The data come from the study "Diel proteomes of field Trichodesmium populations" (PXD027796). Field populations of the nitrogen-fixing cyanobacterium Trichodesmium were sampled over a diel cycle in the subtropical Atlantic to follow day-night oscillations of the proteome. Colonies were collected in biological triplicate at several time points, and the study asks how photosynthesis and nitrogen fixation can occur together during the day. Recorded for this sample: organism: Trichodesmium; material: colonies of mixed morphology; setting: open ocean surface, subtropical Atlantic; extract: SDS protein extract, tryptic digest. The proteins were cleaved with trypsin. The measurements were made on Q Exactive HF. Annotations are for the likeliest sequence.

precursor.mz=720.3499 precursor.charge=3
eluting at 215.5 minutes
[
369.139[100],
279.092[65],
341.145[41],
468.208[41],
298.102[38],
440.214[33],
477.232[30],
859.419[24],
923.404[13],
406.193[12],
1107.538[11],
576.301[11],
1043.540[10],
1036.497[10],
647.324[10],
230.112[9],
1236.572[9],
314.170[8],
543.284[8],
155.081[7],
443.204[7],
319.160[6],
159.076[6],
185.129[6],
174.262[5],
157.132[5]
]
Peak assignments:
155.081 → a2
157.132 → int. AL-CO
159.076 → int. SA
185.129 → int. AL
230.112 → y5-H2O++
298.102 → b3
314.170 → int. ALE
319.160 → y3
341.145 → a4
369.139 → b4
406.193 → y4
440.214 → a5
468.208 → b5
477.232 → y5
576.301 → y6
859.419 → y9-CH4SO
923.404 → y9
1036.497 → y10
1043.540 → y11-CH4SO
1107.538 → y11
1236.572 → y12
Possible identities:
- (-17.03)-QADAVLSAALEAIM(+15.99)EAVASGDK, 0.90
Molecular formula: C91H151N23O35S; Precursor error: -8.6 ppm; Bond coverage: 11 of 21; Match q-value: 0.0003; Neutral mass: 2158.028 Da; Stretches of unproven order: Q1-D3, L6-L10, M14-A16, G20-K22